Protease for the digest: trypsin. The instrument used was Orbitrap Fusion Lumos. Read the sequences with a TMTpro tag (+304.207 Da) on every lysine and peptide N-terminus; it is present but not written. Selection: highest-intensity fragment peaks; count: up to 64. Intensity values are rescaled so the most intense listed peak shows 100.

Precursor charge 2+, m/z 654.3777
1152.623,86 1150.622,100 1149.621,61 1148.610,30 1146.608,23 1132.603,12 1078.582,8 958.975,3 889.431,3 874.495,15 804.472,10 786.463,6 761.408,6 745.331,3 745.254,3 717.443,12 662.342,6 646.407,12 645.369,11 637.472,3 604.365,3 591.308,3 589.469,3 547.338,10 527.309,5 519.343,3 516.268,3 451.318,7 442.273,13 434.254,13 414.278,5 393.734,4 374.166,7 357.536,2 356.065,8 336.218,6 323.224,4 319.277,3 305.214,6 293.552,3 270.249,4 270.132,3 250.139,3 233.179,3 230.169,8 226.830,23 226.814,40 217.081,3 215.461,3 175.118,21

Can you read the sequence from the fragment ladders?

Precursor m/z 654.3777 at 2+ works out to 1306.741 Da neutral mass.

y series (read from the C-terminus; start 19.018, water plus a proton):
y1 175.118: +156.100 = R
y? 591.308: +416.190 = residues not identified by this step
y? 662.342: +71.034 = A
y? 761.408: +99.066 = V
y? 874.495: +113.087 = L/I
Whole peptide (MH+) minus the last y ion: 433.25 = E with the terminal +304.21

Start at 1.007 (a proton) and follow the b series from the N-terminus:
b1 434.254: +433.247 = E with the terminal +304.21
b2 547.338: +113.084 = L/I
b3 646.407: +99.069 = V
b4 717.443: +71.036 = A
b5 804.472: +87.029 = S

Given the precursor mass, the b ion at 804.472 and the y ion at 175.118 break bonds that are 329.17 apart: residues not identified by this step

These steps get as far as ELVAS<gap 329.17>R, leaving the gaps open. L = Leu or Ile.

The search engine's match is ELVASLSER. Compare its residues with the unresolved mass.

The gap of 329.17 is LSE, calculated 329.159.
Whole peptide: calculated 1306.742 Da, measured 1306.741.

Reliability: confident
Fragment matches: 175.118 y(1), 305.214 cleaved tag, 374.166 y(3)-NH3, 434.254 b(1), 519.343 a(2), 547.338 b(2), 591.308 y(5), 645.369 prec-H2O 2+, 646.407 b(3), 662.342 y(6), 717.443 b(4), 761.408 y(7), 786.463 b(5)-H2O, 804.472 b(5), 874.495 y(8)